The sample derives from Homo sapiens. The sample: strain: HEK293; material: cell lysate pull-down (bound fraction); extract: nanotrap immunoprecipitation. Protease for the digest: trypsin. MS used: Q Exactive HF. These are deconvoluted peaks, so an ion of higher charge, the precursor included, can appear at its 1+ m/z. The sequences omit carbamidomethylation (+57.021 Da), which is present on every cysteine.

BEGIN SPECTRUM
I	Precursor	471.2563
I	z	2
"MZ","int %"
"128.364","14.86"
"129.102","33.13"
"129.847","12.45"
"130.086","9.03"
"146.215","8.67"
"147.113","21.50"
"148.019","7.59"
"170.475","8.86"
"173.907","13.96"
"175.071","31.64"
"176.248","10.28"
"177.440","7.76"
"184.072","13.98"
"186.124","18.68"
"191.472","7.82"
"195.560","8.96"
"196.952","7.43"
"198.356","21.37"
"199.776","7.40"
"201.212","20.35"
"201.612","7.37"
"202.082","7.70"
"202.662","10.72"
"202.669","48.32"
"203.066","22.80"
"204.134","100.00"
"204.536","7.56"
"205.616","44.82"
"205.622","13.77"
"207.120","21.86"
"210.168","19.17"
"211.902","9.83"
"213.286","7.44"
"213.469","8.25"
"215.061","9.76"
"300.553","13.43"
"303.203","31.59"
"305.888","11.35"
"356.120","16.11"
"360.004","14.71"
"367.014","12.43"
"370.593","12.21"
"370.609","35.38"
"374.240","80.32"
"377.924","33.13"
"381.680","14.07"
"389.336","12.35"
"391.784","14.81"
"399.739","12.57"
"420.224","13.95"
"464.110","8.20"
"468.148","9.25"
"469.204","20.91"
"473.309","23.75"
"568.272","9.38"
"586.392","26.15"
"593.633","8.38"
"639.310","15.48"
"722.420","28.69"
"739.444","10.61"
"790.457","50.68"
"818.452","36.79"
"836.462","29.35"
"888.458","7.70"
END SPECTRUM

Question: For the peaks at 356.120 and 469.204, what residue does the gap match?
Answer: A gap of 113.084 fits leucine or isoleucine (L/I), residue mass 113.084.

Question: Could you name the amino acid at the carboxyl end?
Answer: Lysine, written K.

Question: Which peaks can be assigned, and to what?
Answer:
- 147.11: y1
- 374.24: y3
- 473.31: y4
- 586.39: y5
- 739.44: y6
- 203.07: b2
- 356.12: b3
- 469.20: b4
- 568.27: b5
- 129.10: y1-18
- 130.09: y1-17
- 722.42: y6-17
- 836.46: y7-18
- 175.07: a2

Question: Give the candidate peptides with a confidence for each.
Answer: SDH[+15.9949]IVVQK (prob. 90%)

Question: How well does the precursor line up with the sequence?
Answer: The calculated value is m/z 471.2562, and the resulting error is +0.3 ppm.

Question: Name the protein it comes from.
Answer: AP-3 complex subunit beta-2 (AP3B2, Q13367), residues 1007 to 1014.

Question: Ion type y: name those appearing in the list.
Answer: y1, y3, y4, y5 and y6.

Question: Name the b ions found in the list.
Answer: b2, b3, b4 and b5.